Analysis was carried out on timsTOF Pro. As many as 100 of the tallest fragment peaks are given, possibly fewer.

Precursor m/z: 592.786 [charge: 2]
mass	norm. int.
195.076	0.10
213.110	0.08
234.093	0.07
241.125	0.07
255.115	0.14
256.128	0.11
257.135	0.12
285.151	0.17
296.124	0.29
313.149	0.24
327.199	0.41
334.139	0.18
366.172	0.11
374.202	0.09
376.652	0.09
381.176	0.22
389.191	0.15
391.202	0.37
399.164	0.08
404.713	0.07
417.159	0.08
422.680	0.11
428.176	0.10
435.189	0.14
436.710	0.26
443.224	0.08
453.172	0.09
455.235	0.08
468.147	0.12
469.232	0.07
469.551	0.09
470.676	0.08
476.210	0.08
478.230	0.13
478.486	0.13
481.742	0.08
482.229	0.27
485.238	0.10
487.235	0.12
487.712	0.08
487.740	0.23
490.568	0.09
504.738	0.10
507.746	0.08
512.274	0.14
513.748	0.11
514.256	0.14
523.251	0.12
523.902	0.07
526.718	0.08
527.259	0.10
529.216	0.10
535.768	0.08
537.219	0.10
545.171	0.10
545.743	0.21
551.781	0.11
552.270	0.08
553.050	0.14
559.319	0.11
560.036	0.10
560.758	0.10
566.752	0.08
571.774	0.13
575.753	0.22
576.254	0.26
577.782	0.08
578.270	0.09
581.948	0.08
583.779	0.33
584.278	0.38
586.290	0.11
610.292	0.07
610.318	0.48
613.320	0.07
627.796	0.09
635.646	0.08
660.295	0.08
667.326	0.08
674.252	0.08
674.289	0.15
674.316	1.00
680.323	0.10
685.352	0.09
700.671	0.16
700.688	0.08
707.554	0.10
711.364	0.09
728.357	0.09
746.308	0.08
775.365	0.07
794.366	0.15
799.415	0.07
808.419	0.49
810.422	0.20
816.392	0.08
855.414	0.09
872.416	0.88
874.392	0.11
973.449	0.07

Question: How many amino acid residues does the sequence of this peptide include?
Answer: It has 11 residues.

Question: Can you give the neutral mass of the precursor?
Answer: Take the m/z, subtract 1.00728, multiply what remains by 2, and you get 1183.557 Da.

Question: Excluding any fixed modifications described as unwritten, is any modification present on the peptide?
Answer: Yes. Present: oxidation on M10.

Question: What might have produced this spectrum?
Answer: NPTPTPGEPM(ox)K (99%)

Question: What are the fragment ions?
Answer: [(674.316, "y6"), (872.416, "y8"), (808.419, "y8-CH4SO"), (610.318, "y6-CH4SO"), (327.199, "y3-CH4SO"), (584.278, "parent-NH3++"), (391.202, "y3"), (583.779, "parent-H2O++"), (296.124, "b3-NH3"), (436.710, "y8++"), (313.149, "b3"), (381.176, "internal-PGEP"), (285.151, "a3"), (794.366, "b8"), (478.230, "y9-H2O++"), (487.235, "y9++"), (874.392, "b9-NH3"), (256.128, "internal-TPG"), (195.076, "b2-NH3"), (711.364, "y7-CH4SO"), (535.768, "y10++"), (455.235, "y9-CH4SO++"), (404.713, "y8-CH4SO++"), (775.365, "y7"), (973.449, "y9")]